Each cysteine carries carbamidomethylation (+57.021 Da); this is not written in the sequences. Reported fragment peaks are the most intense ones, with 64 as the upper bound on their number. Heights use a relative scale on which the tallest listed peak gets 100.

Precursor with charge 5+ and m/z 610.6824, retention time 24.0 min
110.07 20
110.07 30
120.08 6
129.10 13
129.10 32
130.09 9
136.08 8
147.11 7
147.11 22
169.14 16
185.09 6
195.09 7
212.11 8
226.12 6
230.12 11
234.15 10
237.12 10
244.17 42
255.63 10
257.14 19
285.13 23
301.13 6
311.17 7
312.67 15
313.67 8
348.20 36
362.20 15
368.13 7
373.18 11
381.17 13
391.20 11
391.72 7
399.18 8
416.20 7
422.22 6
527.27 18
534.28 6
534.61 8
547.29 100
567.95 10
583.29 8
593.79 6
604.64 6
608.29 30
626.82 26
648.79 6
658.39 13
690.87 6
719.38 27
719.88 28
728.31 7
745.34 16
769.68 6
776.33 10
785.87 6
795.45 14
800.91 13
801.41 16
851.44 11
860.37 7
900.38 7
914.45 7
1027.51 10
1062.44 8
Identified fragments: y1 at 147.11; y2 at 234.15; y4 at 422.22; y6 at 608.29; y7 at 745.34; y7²⁺ at 373.18; y8 at 860.37; y12²⁺ at 648.79; y16²⁺ at 900.38; y20³⁺ at 728.31; y22³⁺ at 776.33; b2 at 285.13; b3 at 399.18; b4 at 527.27; b5²⁺ at 312.67; b6²⁺ at 362.20; y1-NH3 at 130.09; b3-H2O at 381.17; b4-NH3²⁺ at 255.63; a2 at 257.14; Imm-H at 110.07; Imm-F at 120.08
Ranked matches:
1) HFNKPVSGPSQAHDNHSFTTDHGESTSK (confidence 99%)
Calculated monoisotopic mass: 3048.3710 Da
Mass error: +1.5 ppm
Explained intensity: 33%
Bond coverage: 14 of 27
Protein match: Sushi domain-containing protein 3 (SUSD3, Q96L08)
Protein positions: 167-194
Organism: Homo sapiens
Precursor neutral mass: 3048.376 Da

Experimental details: The origin of the sample is Homo sapiens. Sample conditions: clinical group: histologically normal; time: adult; material: CD8+ T cells; extract: basic reversed-phase peptide fractionation; method: basic reversed-phase fractionation, LTQ Orbitrap Elite; fraction: 02. enzyme=trypsin. For these spectra the fragmentation method was HCD.